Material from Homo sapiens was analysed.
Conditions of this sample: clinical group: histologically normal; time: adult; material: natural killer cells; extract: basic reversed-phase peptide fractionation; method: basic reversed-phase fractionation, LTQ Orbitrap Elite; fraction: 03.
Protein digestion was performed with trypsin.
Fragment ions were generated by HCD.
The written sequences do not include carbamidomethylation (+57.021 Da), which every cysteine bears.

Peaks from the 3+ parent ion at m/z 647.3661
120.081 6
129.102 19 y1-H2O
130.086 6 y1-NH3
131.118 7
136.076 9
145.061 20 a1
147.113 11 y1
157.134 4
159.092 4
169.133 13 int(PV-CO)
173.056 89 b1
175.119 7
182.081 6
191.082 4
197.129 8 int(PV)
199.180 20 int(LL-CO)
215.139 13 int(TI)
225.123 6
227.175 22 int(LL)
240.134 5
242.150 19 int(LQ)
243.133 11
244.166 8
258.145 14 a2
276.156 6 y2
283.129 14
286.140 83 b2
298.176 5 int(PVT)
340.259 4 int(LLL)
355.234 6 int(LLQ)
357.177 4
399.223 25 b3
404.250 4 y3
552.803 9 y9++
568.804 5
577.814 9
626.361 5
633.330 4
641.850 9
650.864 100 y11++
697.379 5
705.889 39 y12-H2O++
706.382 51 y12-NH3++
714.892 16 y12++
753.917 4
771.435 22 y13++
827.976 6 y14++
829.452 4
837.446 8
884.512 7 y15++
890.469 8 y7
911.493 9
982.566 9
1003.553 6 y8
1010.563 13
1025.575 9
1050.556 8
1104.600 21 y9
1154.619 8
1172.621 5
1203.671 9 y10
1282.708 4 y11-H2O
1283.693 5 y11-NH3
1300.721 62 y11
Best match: (+43.01)-ELLLQPVTISRNEKEK 0.99
Molecular formula: C84H146N24O28; Cleavages seen: 12 of 15; Precursor neutral mass: 1939.076 Da; Stretches of unproven order: S10-E13